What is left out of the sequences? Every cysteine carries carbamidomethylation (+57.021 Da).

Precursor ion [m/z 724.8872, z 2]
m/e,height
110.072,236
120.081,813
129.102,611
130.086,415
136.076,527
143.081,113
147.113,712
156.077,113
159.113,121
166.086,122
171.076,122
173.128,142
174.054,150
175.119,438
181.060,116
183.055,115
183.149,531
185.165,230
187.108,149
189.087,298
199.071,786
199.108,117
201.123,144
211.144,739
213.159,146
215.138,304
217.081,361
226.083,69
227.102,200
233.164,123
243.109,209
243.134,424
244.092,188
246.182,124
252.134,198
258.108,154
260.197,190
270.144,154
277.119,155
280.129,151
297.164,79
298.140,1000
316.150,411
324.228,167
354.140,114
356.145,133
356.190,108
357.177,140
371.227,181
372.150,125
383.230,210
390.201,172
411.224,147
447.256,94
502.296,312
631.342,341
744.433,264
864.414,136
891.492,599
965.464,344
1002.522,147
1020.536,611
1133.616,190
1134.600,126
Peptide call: ESVIEFIENQIK (prob. 0.99)
Chemical formula: C65H105N15O22 | Error: +2.8 ppm | Intensity explained: 63% | Bonds covered: 8 of 11 | From protein: Uncharacterized protein LOC118276547 isoform X1 (LOC118276547, A0A9R0F0J2) | Taxon: Spodoptera frugiperda | Order taken from the database: E1-S2, F6-I7, N9-Q10
Assignments: {"120.081": "Imm-F", "129.102": "y1-H2O", "130.086": "y1-NH3", "147.113": "y1", "159.113": "internal SV-CO", "185.165": "internal VI-CO", "187.108": "internal SV", "189.087": "a2", "199.071": "b2-H2O", "213.159": "internal VI", "215.138": "internal IE-CO", "217.081": "b2", "226.083": "internal EN-H2O", "243.109": "internal NQ", "243.134": "internal IE", "244.092": "internal EN", "260.197": "y2", "277.119": "internal EF", "298.140": "b3-H2O", "316.150": "b3", "354.140": "internal ENQ-H2O", "356.190": "internal NQI", "357.177": "internal IEN", "371.227": "y3-NH3", "372.150": "internal ENQ", "390.201": "internal IEF", "411.224": "b4-H2O", "502.296": "y4", "631.342": "y5", "891.492": "y7", "1002.522": "y8-H2O", "1020.536": "y8", "1133.616": "y9"}

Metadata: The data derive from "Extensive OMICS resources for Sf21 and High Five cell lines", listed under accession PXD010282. Species listed for the study: Spodoptera frugiperda and Trichoplusia ni. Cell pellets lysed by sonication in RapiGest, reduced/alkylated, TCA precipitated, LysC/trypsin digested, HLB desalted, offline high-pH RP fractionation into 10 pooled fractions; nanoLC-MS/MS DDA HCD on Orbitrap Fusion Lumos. Recorded for this sample: strain: Sf21; material: cells; extract: tryptic peptides, high pH reversed-phase prefractionated; method: MaxQuant Andromeda peak list, HCD FTMS. Digestion: trypsin. Peaks come from MaxQuant's processed lists, in which most multiply charged fragments are given as 1+.